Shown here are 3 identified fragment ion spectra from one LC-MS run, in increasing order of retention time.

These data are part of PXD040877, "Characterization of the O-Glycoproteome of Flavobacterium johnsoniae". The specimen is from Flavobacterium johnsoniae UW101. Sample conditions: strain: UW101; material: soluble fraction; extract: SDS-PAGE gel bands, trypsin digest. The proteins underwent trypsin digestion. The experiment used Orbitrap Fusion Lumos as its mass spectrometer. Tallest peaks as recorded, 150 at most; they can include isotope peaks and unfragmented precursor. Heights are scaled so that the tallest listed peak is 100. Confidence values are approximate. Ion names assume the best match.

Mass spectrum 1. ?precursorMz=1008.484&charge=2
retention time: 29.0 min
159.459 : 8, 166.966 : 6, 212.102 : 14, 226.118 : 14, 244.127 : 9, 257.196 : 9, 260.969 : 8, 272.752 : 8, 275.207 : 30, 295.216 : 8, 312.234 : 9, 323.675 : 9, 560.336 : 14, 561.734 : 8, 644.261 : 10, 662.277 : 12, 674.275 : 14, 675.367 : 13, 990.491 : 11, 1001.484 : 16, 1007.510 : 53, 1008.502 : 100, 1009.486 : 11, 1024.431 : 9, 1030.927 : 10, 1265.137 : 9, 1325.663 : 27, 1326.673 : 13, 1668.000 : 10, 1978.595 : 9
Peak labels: 275.207 -> y2+ +KK; 560.336 -> y5+ +GLD; 675.367 -> y6+ +D; 1001.484 -> y8+ +YY; 1325.663 -> y11+ +PNI; 244.127 -> b2+ +KD; 257.196 -> y2-H2O+; 226.118 -> b2-H2O+; 674.275 -> b6-NH3+; 212.102 -> NP internal; 1326.673 -> y11+ 13C
Shortlist:
1) KDEFGNPNIYYDGLDKK, highly likely, 90%
Chemical formula: C91H134N22O30
Explained intensity: 36%
Observed mass: 2014.953 Da

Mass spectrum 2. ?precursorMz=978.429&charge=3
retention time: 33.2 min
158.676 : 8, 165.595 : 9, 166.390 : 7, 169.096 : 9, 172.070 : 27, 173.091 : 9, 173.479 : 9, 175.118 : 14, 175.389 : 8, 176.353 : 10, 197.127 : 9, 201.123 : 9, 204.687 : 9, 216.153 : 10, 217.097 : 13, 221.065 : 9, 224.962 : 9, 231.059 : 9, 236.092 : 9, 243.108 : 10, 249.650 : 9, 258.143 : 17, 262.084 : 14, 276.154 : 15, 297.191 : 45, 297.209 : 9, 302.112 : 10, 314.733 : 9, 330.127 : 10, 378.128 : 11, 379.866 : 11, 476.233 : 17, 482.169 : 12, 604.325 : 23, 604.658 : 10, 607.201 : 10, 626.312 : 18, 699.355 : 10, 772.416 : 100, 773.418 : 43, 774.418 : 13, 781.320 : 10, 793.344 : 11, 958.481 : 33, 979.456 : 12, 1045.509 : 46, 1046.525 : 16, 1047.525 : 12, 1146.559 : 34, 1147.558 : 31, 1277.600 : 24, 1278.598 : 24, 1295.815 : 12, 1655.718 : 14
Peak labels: 276.154 -> y2+ +EK; 476.233 -> y4+ +AE; 604.325 -> y5+ +K; 772.416 -> y7+ +PA; 958.481 -> y9+ +GE; 1045.509 -> y10+ +S; 1146.559 -> y11+ +T; 1277.600 -> y12+ +M; 172.070 -> b2+ +GN; 258.143 -> y2-H2O+; 302.112 -> b3-NH3+; 169.096 -> PA internal; 231.059 -> DD internal; 243.108 -> NQ internal; 262.084 -> NM[Oxidation] internal; 297.191 -> PAK internal; 330.127 -> VDD internal; 378.128 -> DDF internal; 626.312 -> PAKAEE internal; 773.418 -> y7+ 13C; 774.418 -> y7+ 13C2; 1147.558 -> y11+ 13C; 1278.598 -> y12+ 13C
Shortlist:
1) GNFNM[Oxidation]SSNQLAVDDFMTSGEPAKAEEK, highly likely, 85%
2) none of these, less likely, 15%
Chemical formula: C122H189N33O47S2
Explained intensity: 65%
Observed mass: 2932.265 Da

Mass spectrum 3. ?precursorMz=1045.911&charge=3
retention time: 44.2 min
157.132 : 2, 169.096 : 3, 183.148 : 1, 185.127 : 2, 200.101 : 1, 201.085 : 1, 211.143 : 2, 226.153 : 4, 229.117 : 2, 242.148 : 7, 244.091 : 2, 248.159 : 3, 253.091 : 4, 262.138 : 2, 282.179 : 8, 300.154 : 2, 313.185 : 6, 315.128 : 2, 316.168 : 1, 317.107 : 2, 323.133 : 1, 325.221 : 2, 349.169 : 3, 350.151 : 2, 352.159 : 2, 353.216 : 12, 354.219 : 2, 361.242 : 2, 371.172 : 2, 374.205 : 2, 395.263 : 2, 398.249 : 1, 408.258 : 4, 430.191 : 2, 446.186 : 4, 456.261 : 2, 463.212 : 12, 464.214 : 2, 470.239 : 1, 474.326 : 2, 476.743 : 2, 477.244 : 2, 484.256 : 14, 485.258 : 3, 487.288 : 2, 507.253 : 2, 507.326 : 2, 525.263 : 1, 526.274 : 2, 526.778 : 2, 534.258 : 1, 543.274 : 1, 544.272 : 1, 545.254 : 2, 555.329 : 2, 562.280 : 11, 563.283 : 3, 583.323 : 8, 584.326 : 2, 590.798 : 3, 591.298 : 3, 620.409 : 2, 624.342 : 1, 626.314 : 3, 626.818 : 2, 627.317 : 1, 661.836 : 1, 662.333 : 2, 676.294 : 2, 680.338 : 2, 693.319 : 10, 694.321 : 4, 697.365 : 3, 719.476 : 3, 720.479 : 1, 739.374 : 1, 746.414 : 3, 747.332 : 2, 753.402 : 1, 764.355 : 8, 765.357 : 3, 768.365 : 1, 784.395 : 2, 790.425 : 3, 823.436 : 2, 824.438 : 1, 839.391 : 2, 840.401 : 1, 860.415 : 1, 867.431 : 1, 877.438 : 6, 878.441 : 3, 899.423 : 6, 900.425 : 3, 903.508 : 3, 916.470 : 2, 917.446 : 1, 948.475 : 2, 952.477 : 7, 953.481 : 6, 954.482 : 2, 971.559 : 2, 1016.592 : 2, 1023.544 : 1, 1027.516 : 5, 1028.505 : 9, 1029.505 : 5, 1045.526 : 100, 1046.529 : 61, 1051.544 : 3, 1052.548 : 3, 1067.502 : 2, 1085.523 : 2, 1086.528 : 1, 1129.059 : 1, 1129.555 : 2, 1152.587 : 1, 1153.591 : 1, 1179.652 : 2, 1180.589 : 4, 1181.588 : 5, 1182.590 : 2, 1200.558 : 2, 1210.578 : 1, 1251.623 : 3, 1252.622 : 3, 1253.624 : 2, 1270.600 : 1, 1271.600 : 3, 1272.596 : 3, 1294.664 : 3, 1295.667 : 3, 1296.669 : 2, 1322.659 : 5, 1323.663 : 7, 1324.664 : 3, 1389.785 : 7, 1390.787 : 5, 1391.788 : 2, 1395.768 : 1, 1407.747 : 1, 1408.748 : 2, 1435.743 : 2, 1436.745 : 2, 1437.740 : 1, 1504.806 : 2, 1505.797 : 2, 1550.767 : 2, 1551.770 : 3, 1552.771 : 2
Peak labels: 248.159 -> y2+ +TK; 361.242 -> y3+ +L; 474.326 -> y4+ +L; 790.425 -> y7+ +SND; 903.508 -> y8+ +I; 1016.592 -> y9+ +I; 1179.652 -> y10+ +Y; 1389.785 -> y12+ +PL; 1504.806 -> y13+ +D; 242.148 -> b2+ +IQ; 313.185 -> b3+ +A; 662.333 -> b6+ +FMA; 1395.768 -> b13+; 1390.787 -> y12+ 13C; 1391.788 -> y12+ 13C2; 1505.797 -> y13+ 13C
Shortlist:
1) IQAFMANPKPLAIVHDPLYIISNDLLTK, highly likely, 90%
Chemical formula: C146H235N35O39S
Explained intensity: 9%
Observed mass: 3134.711 Da